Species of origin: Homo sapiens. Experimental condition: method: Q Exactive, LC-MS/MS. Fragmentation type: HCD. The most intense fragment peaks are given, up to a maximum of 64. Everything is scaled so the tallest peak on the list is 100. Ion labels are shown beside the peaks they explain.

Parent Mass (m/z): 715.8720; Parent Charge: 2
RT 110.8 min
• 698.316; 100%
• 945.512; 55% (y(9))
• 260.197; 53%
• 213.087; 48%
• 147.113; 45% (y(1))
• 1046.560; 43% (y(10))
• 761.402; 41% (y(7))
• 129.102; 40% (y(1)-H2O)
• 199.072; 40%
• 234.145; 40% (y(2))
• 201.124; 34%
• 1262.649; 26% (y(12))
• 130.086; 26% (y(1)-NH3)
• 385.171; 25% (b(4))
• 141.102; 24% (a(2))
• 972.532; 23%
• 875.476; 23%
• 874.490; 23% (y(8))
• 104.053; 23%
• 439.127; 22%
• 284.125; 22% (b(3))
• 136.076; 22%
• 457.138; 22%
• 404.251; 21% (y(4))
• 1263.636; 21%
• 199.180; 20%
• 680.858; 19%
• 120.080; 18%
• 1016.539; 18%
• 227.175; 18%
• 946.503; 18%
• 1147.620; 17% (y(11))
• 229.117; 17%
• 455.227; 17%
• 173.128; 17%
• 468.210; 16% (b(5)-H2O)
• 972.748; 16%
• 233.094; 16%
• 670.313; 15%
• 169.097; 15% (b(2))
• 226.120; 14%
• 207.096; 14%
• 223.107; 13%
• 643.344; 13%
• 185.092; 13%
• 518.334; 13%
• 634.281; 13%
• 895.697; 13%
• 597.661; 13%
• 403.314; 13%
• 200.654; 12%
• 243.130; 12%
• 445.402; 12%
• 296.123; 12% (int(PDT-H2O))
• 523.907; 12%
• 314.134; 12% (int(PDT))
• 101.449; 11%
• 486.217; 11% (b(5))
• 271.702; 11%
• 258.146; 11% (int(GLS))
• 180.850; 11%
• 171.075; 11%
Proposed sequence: APDTTALDELGLSK
Est. probability: 99%
Modified residues: none; Calculated monoisotopic mass: 1429.7300 Da; Backbone bonds with an ion: 9 of 13; From protein: Carbamoyl-phosphate synthase [ammonia], mitochondrial (CPS1, P31327); Protein's organism: Homo sapiens; Order not fixed by the main ion series: A1-P2, D8-L10, G11-L12